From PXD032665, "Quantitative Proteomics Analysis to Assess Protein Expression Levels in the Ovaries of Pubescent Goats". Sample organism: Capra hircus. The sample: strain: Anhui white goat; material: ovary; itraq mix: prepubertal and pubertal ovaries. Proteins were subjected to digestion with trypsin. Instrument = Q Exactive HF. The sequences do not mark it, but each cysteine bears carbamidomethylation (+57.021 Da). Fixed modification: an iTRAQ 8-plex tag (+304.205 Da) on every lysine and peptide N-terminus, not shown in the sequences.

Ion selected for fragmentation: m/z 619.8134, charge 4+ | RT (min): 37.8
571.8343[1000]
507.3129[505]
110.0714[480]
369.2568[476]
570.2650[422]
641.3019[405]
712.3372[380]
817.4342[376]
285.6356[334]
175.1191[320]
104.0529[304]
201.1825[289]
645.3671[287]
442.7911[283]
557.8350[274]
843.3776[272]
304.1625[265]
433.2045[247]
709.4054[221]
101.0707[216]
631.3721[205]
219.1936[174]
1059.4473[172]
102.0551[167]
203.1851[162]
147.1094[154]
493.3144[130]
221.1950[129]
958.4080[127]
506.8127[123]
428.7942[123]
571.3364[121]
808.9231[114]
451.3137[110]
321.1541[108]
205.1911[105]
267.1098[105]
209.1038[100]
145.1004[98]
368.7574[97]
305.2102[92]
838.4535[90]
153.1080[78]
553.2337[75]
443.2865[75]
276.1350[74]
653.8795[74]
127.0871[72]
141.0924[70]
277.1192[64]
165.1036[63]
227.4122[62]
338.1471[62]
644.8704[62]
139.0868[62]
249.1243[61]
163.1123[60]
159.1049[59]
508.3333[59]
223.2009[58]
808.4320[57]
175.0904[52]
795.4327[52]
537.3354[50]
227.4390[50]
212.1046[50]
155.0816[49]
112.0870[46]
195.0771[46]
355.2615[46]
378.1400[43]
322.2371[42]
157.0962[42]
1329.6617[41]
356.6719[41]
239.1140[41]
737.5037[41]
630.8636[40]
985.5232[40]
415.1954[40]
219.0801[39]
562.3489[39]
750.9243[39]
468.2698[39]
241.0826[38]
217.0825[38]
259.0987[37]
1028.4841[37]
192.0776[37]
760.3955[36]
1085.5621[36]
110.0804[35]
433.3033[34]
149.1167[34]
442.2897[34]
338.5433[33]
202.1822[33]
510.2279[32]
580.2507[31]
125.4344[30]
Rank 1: KFEEFQTDMAAHEER
ID confidence: very high
Lower-ranked matches: none
Monoisotopic mass: 2475.2314 Da | Error: -2.8 ppm | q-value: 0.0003 | Neutral mass: 2475.224 Da | Order taken from the database: none
Ion assignments:
175.12 → y1
304.16 → y2
433.20 → y3
570.27 → y4
285.64 → y4 2+
641.30 → y5
321.15 → y5 2+
712.34 → y6
356.67 → y6 2+
843.38 → y7
958.41 → y8
1059.45 → y9
737.50 → b1
369.26 → b1 2+
442.79 → b2 2+
507.31 → b3 2+
571.83 → b4 2+
645.37 → b5 2+
709.41 → b6 2+
817.43 → b8 2+
415.20 → y3-H2O
553.23 → y4-NH3
277.12 → y4-NH3 2+
750.92 → b7-H2O 2+
808.43 → b8-H2O 2+
808.92 → b8-NH3 2+
209.10 → internal-AH
217.08 → internal-TD
239.11 → internal-HE-CO
267.11 → internal-HE
276.14 → internal-FQ
338.15 → internal-AHE
101.07 → Imm-Q
102.06 → Imm-E
104.05 → Imm-M
110.07 → Imm-H
112.09 → Imm-R-NH3
305.21 → cleaved tag